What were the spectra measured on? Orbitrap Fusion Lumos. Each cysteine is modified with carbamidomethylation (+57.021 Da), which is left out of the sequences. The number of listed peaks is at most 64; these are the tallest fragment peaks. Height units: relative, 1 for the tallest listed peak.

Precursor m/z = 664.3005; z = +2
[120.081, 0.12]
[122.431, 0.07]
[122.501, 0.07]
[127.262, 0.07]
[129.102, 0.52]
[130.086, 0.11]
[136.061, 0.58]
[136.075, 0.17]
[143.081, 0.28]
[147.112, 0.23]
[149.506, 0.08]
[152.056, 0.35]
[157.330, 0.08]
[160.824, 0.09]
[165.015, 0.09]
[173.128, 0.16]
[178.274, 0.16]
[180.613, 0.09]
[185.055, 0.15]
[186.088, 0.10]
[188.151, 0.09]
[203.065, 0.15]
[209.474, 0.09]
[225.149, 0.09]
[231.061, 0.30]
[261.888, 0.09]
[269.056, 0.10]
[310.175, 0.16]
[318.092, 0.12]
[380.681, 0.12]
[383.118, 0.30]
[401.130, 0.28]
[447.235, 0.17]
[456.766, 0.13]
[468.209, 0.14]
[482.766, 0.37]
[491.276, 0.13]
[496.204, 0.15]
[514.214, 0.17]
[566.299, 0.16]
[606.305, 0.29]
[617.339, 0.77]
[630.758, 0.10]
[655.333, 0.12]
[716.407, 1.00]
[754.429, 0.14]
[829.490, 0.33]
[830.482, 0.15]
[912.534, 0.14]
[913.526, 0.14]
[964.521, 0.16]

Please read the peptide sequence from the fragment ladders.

The precursor at m/z 664.3005, charge 2+, has a neutral mass of 1326.586 Da.

y series, C-terminal residue first, counted from water plus a proton (19.018):
y1 147.112: +128.094 = K
y2 310.175: +163.063 = Y
y3 447.235: +137.060 = H
y5 617.339: +170.104 = possibly A + V, or G + L/I (order not shown)
y6 716.407: +99.068 = V
y7 829.490: +113.083 = L/I
Interval from the last y ion to the full peptide (MH+): 498.10 = residues not identified by this step

b ladder as read from the N-terminus, with a proton (1.007) as the base:
b2 231.061: +230.054 = a gap consistent with D + D
b3 318.092: +87.031 = S

The complement of y 829.490 lies 181.02 from b 318.092: T(+79.97)

So far the sequence reads {230.054}ST(ph)LV{170.104}HYK, with masses in place of the unread parts. L stands for leucine or isoleucine, which have the same mass.

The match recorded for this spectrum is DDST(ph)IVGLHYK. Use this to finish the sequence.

The gap of 230.054 is DD, calculated 230.054.
The gap of 170.104 is GL, calculated 170.106.
Its calculated mass is 1326.586 Da, and the precursor gives 1326.586.

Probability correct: 98%
Assigned peaks: 129.102 y1-H2O+, 130.086 y1-NH3+, 136.075 imm(Y), 147.112 y1+, 203.065 a2+, 231.061 b2+, 269.056 int. ST(ph), 310.175 y2+, 318.092 b3+, 401.130 b4-H3PO4+, 447.235 y3+, 456.766 y8-H3PO4++, 514.214 b5-H3PO4+, 617.339 y5+, 716.407 y6+, 829.490 y7+, 830.482 y7+ M+1, 912.534 y8-H3PO4+, 913.526 y8-H3PO4+ M+1